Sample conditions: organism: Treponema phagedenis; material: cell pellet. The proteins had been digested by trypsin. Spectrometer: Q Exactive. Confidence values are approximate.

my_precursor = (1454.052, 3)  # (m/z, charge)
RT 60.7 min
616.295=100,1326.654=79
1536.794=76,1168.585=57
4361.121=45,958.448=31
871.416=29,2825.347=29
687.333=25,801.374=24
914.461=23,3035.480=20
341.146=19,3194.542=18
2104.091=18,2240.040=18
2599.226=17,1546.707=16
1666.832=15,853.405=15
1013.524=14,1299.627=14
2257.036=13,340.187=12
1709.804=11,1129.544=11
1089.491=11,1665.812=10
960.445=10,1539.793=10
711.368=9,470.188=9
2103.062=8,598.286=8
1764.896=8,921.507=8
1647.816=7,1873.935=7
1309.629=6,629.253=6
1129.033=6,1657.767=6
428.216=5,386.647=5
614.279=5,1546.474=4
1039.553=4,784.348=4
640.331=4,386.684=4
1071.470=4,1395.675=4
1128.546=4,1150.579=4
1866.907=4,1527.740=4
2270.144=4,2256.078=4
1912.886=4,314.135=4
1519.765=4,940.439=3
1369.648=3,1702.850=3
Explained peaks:
616.295 → y5
687.333 → y6 +A
801.374 → y7 +N
914.461 → y8 +L
1013.524 → y9 +V
1128.546 → y10 +D
1326.654 → y12 +PT
1536.794 → y14 +PL
1665.812 → y15 +E
1764.896 → y16 +V
2104.091 → y19 +PIE
1873.935 → y34^2
428.216 → b4
614.279 → b6 +AD
871.416 → b8 +KE
958.448 → b9 +S
1168.585 → b11 +PL
1912.886 → b18
2257.036 → b21 +SKE
1129.033 → b21^2
598.286 → y5-18
784.348 → y7-17
1309.629 → y12-17
711.368 → y13-18^2
1519.765 → y14-17
1647.816 → y15-18
853.405 → b8-18
940.439 → b9-18
1150.579 → b11-18
2240.040 → b21-17
314.135 → int(ESP)
340.187 → int(LPE)
341.146 → int(PEN)
470.188 → int(PQDE)
640.331 → int(PTDVLN)
1129.544 → b21^2 isotope
Possible identities:
  LANEADKESPLPENAEGFSKEPIEVEPLPTDVLNAPQDEK, 90%
Monoisotopic mass: 4359.1282 Da | Matched intensity: 70%